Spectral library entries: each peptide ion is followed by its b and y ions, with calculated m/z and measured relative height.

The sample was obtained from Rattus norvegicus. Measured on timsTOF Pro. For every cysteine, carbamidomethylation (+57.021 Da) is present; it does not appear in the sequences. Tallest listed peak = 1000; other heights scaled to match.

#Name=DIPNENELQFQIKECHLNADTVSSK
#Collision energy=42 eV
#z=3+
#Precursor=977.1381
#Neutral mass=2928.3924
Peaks
744.859 1000 [y13++]
1181.079 752 [y20++]
1245.600 752 [y21++]
569.257 672 [b5]
1351.148 655 [y23++]
1124.057 531 [y19++]
821.400 504 [y8]
1002.994 504 [y17++]
925.426 460 [b8]
1053.485 265 [b9]

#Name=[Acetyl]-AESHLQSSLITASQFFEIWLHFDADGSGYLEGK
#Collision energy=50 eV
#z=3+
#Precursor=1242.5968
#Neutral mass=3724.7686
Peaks
605.309 1000 [b11++]
995.479 614 [b9]
467.188 604 [b4]
580.273 604 [b5]
1395.618 505 [y13]
795.363 436 [b7]
1108.563 406 [b10]
708.331 297 [b6]

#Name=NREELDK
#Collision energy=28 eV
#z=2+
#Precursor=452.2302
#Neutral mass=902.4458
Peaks
757.348 1000 [b6]
529.237 679 [b4]
633.309 280 [y5]
375.224 269 [y3]
504.266 97 [y4]
642.321 84 [b5]
400.194 63 [b3]
789.410 16 [y6]

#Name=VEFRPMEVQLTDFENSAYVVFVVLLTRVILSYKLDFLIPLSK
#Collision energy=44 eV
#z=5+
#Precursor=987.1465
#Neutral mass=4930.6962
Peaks
1116.551 1000 [b9]
558.779 978 [b9++]
760.381 889 [b6]
532.288 855 [b4]
615.321 767 [b10++]
1229.635 767 [b10]
665.845 755 [b11++]
445.215 733 [b7++]
889.424 689 [b7]
444.282 544 [y4]
1045.629 500 [y9]
557.366 489 [y5]
1445.709 489 [b12]
670.450 389 [y6]

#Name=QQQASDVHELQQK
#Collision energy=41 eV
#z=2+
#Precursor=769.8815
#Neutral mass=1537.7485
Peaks
403.230 1000 [y3]
645.357 968 [y5]
257.124 798 [b2]
516.314 500 [y4]
456.220 484 [b4]
1154.580 436 [y10]
1264.592 427 [b11]
881.484 403 [y7]
782.416 363 [y6]
1083.543 339 [y9]
1136.533 306 [b10]
658.279 185 [b6]
996.511 177 [y8]
1282.639 97 [y11]